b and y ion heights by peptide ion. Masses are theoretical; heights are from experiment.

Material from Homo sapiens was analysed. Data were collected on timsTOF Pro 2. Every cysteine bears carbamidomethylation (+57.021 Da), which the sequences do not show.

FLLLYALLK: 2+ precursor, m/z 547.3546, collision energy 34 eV
261.160: 7441 [b2]
373.281: 7323 [y3]
374.244: 6044 [b3]
444.318: 9999 [y4]
607.381: 6742 [y5]
720.465: 5346 [y6]
833.549: 9184 [y7]

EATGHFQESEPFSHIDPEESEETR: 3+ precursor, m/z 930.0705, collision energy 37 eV
359.156: 9999 [b4]
607.260: 9062 [b11++]
621.284: 3855 [y5]
643.283: 6352 [b6]
771.342: 5727 [b7]
792.839: 937 [b14++]
836.876: 6352 [y14++]
900.385: 6562 [b8]
906.895: 6249 [b16++]
976.422: 5000 [y8]
1009.435: 5522 [y17++]
1073.464: 3855 [y18++]
1091.449: 1250 [y9]
1116.459: 2187 [b10]
1204.533: 3332 [y10]
1307.546: 5522 [b23++]

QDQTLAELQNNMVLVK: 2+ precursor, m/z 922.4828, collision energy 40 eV
359.265: 5449 [y3]
372.151: 9999 [b3]
458.334: 6908 [y4]
473.199: 5122 [b4]
586.283: 4309 [b5]
589.374: 5449 [y5]
657.320: 5205 [b6]
786.363: 2927 [b7]
817.460: 9428 [y7]
899.447: 2927 [b8]
945.519: 4309 [y8]
1027.505: 3984 [b9]
1058.603: 4877 [y9]
1187.645: 4877 [y10]
1258.682: 5693 [y11]
1598.784: 5283 [b14]

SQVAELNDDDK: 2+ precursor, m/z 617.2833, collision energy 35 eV
216.098: 6552 [b2]
315.166: 6137 [b3]
377.167: 3034 [y3]
492.194: 3999 [y4]
606.237: 5380 [y5]
719.321: 9999 [y6]
848.363: 2483 [y7]
919.400: 7035 [y8]
1018.469: 7172 [y9]

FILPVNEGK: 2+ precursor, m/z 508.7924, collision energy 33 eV
261.160: 8720 [b2]
333.177: 5219 [y3]
447.220: 5180 [y4]
471.297: 1788 [b4]
546.288: 5219 [y5]
643.341: 9999 [y6]
756.425: 4233 [y7]

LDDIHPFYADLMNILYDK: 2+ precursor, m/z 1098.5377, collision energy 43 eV
425.203: 2666 [y3]
594.288: 9999 [b5]
651.371: 6762 [y5]
896.455: 4570 [y7]
1001.473: 857 [b8]
1009.539: 3142 [y8]
1187.537: 3332 [b10]

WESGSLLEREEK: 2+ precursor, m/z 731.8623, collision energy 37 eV
276.155: 9760 [y2]
316.129: 4841 [b2]
561.299: 8251 [y4]
690.342: 3174 [y5]
803.426: 9999 [y6]
916.510: 4682 [y7]
1058.526: 4126 [b9]
1060.563: 1745 [y9]
1147.595: 5712 [y10]
1187.569: 3015 [b10]
1276.638: 3491 [y11]

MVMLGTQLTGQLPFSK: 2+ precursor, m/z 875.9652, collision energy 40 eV
475.241: 9789 [b4]
478.266: 9999 [y4]
591.350: 5522 [y5]
776.430: 5102 [y7]
877.478: 2605 [y8]
975.500: 5522 [b9]
1118.620: 5000 [y10]
1160.580: 4167 [b11]
1276.690: 2291 [y12]

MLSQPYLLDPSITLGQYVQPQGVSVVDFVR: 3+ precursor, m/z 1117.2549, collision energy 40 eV
274.187: 1442 [y2]
421.256: 1442 [y3]
460.222: 1505 [b4]
536.283: 1505 [y4]
553.304: 2319 [y10++]
601.830: 9999 [y11++]
635.351: 1755 [y5]
665.859: 1975 [y12++]
720.339: 1661 [b6]
734.420: 909 [y6]
796.925: 2007 [y14++]
821.452: 3039 [y7]
833.423: 2069 [b7]
860.954: 2131 [y15++]
889.465: 2257 [y16++]
920.520: 2319 [y8]
946.507: 2351 [b8]
977.541: 2225 [y9]
996.531: 1817 [y18++]
1061.534: 878 [b9]
1105.600: 2445 [y10]
1145.115: 2007 [y21++]
1158.586: 1348 [b10]
1202.629: 1787 [y22++]
1202.653: 4765 [y11]
1315.713: 784 [y24++]
1330.711: 1348 [y12]
1358.702: 784 [b12]
1429.780: 2319 [y13]
1445.771: 2195 [y26++]
1592.843: 376 [y14]

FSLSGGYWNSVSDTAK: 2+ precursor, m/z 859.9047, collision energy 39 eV
235.108: 9999 [b2]
434.225: 6127 [y4]
435.224: 3591 [b4]
521.257: 1760 [y5]
549.267: 4296 [b6]
620.325: 1549 [y6]
707.357: 6054 [y7]
712.330: 5844 [b7]
821.400: 6689 [y8]
898.409: 3239 [b8]
1007.479: 5634 [y9]
1170.543: 1549 [y10]
1198.553: 2888 [b11]
1227.564: 3310 [y11]
1284.585: 3381 [y12]
1285.585: 3733 [b12]
1371.618: 3169 [y13]
1484.702: 2042 [y14]

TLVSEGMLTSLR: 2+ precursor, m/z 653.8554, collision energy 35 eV
375.235: 9633 [y3]
476.283: 9999 [y4]
589.367: 8412 [y5]
718.344: 4145 [b7]
720.407: 5366 [y6]
777.429: 3171 [y7]
906.471: 8290 [y8]
993.503: 7197 [y9]
1019.508: 4267 [b10]
1092.572: 7319 [y10]

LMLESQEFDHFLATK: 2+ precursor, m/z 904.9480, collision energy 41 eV
245.132: 3171 [b2]
319.198: 9023 [y3]
432.282: 9999 [y4]
487.258: 8534 [b4]
579.350: 7441 [y5]
702.349: 2683 [b6]
716.409: 6708 [y6]
831.436: 4267 [y7]
978.504: 2683 [y8]
1093.487: 1097 [b9]
1107.547: 4633 [y9]
1322.638: 5854 [y11]
1451.680: 5000 [y12]
1561.736: 6708 [b13]

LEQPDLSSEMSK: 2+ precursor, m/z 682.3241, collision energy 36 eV
234.145: 2741 [y2]
243.134: 3486 [b2]
365.185: 685 [y3]
371.193: 3942 [b3]
494.228: 6513 [y4]
581.260: 7084 [y5]
583.272: 5087 [b5]
668.292: 4057 [y6]
781.376: 3886 [y7]
783.388: 1714 [b7]
870.420: 1315 [b8]
896.403: 2285 [y8]
993.456: 9999 [y9]
1121.514: 3315 [y10]
1250.557: 1485 [y11]

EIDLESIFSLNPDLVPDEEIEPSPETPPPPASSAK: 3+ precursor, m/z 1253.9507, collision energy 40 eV
305.182: 5629 [y3]
426.235: 9999 [y9++]
541.280: 2666 [y11++]
589.806: 4148 [y12++]
681.849: 7480 [y14++]
851.462: 4887 [y9]
947.472: 2964 [b8]
1037.994: 5039 [y20++]
1087.529: 4519 [y21++]
1147.588: 3630 [b10]
1178.605: 3852 [y12]
1250.110: 3852 [y24++]
1261.631: 1704 [b11]
1307.132: 3408 [y25++]
1362.690: 1926 [y14]
1363.674: 1926 [y26++]
1407.190: 3925 [y27++]